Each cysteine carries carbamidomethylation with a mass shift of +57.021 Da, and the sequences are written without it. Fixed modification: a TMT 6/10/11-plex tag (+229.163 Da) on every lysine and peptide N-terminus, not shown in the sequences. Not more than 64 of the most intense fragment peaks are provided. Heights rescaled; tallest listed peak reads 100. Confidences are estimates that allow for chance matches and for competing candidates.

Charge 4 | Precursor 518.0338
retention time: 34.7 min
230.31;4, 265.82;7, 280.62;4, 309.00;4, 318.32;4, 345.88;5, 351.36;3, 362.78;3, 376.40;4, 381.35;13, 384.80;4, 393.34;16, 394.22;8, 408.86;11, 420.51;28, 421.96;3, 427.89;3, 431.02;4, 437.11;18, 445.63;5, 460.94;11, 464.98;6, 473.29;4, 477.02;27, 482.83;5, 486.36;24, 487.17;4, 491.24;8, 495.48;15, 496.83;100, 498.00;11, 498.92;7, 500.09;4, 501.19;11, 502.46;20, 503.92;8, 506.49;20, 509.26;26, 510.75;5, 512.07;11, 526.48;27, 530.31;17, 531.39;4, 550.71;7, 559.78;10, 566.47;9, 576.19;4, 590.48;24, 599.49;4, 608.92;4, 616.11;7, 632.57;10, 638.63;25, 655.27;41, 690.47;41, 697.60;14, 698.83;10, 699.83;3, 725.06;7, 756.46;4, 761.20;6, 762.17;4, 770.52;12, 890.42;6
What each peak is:
y6^2	381.35
y3	393.34
b3^2	420.51
b8^3	460.94
b4^2	477.02
b5^2	526.48
y4	530.31
y4 iso1	531.39
b6^2	590.48
y10^2	616.11
b12^3	632.57
b7^2	655.27
y5	690.47
b9^2	770.52
y7	890.42
Best match: KHDLVQEACHFAR
How sure: 99%
Lower-ranked matches: nothing close
Molecular formula: C85[13C]8H147N25[15N]2O24S; Theoretical neutral mass: 2068.1042 Da; Mass error: +0.9 ppm; Explained intensity: 37%; Bonds covered: 9 of 12; Protein: Phosphatidylinositol 4-phosphate 3-kinase C2 domain-containing subunit beta (PIK3C2B, O00750); Location: 617-629; Taxon: Homo sapiens; Stretches of unproven order: K1-D3, F11-A12

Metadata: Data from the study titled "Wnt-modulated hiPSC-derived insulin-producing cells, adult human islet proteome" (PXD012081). Sample species: Homo sapiens. The sample: run type: fraction series; material: hiPSC-derived pancreatic endocrine cells and adult pancreatic islets (mixed in TMT pool); extract: basic pH reversed-phase peptide fraction. Cleavage enzyme: trypsin. Instrument = Orbitrap Fusion; fragmentation = CID. The fragment scans are low resolution (about ±0.5 m/z).